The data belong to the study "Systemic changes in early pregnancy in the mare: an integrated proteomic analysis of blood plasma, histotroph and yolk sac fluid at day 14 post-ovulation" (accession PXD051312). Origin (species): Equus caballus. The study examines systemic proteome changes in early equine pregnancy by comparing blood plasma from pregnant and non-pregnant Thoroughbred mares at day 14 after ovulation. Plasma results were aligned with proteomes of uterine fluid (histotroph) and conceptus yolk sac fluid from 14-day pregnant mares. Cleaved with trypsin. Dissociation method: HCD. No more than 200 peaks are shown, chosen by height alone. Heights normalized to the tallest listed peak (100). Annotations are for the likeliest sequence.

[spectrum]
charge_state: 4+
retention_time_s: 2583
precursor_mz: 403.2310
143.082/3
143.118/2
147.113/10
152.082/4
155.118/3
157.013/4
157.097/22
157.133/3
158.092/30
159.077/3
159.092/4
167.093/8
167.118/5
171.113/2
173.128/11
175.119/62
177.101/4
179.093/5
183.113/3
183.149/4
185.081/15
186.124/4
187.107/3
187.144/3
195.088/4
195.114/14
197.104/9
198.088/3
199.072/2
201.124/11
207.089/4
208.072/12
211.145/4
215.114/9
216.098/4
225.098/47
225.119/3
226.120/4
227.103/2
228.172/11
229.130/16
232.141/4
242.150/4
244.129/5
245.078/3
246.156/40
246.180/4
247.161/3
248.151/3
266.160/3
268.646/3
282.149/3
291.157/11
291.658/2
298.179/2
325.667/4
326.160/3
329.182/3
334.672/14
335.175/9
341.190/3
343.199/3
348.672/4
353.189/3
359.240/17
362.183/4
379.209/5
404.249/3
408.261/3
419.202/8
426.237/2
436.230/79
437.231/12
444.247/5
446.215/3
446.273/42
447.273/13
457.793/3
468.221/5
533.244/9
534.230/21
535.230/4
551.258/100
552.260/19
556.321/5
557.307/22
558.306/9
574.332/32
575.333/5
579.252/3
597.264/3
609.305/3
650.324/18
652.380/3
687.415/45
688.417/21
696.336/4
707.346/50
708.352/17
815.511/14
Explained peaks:
  175.119 y1
  225.098 b2
  687.415 y6
  446.273 y4
  246.156 y2
  574.332 y5
  158.092 y1-NH3
  557.307 y5-NH3
  688.417 y6 isotope
  359.240 y3
  229.130 y2-NH3
  815.511 y7
  447.273 y4 isotope
  173.128 int. SL-CO
  228.172 int. VK
  201.124 int. SL
  197.104 a2
  558.306 y5-NH3 isotope
  556.321 y5-H2O
  575.333 y5 isotope
  244.129 int. KD
  468.221 b4
  207.089 b2-H2O
  696.336 b6
  177.101 b3 2+
  216.098 int. QS
  348.672 b6 2+
  242.150 int. IQ
  183.113 int. SL-H2O
  408.261 y7 2+
  245.078 int. DE
  266.160 int. HK
  597.264 b5
  457.793 y8 2+
  247.161 y2 isotope
  329.182 int. IQS
  198.088 int. QS-H2O
  579.252 b5-H2O
First choice: SHKDEVVKIQSLAR
Estimated confidence: confident, 99%
PTMs: none; Explained intensity: 47%; Neutral mass: 1608.895 Da; Order not fixed by the main ion series: S1-H2